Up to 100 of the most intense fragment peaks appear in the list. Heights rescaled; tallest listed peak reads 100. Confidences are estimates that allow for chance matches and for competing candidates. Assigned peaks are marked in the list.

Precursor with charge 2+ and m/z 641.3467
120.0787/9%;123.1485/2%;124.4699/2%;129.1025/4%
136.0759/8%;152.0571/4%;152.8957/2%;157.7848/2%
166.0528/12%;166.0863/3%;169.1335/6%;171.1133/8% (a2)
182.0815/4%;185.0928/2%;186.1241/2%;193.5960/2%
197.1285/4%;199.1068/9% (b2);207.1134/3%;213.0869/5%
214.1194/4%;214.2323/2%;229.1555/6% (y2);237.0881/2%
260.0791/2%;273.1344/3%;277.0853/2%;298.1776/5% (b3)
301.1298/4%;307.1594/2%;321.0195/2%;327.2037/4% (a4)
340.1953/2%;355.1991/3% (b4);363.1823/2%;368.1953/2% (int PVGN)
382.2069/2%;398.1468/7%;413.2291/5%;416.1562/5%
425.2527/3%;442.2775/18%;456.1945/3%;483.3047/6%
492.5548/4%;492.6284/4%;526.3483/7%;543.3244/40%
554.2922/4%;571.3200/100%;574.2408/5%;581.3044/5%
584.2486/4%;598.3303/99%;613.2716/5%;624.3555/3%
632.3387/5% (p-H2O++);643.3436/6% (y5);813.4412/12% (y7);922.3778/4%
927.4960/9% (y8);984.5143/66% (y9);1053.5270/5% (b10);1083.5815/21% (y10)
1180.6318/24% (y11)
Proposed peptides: {"TPVGNGIEREPL": "firm"}
PTMs: none
Calculated mass: 1280.6725 Da
Mass error: +5.0 ppm
Intensity explained: 30%
Bonds covered: 7 of 11
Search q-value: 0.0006
From protein: Testis-expressed protein 10 (TEX10, Q9NXF1)
Organism: Homo sapiens
Neutral mass: 1280.679 Da

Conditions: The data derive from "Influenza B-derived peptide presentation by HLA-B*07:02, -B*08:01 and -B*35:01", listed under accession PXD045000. Source species: Homo sapiens. The study identifies influenza B virus peptides presented by HLA-B*07:02, -B*08:01 and -B*35:01, using C1R B-lymphoblastoid cells transfected with each allele, infected with influenza B or left uninfected, and profiling HLA class I immunopeptidomes. This deposit holds the uninfected C1R.B*07:02 and C1R.B*35:01 samples, each split into 9 peptide fraction pools. Experimental condition: strain: C1R.B*35:01; material: B-lymphoblastoid cells; genotype: transfected with HLA-B*35:01; treatment: uninfected; extract: HLA class I peptides immunopurified with W6/32 antibody; fraction: pool 5. The workflow contained no protease digestion step. Run on Q Exactive.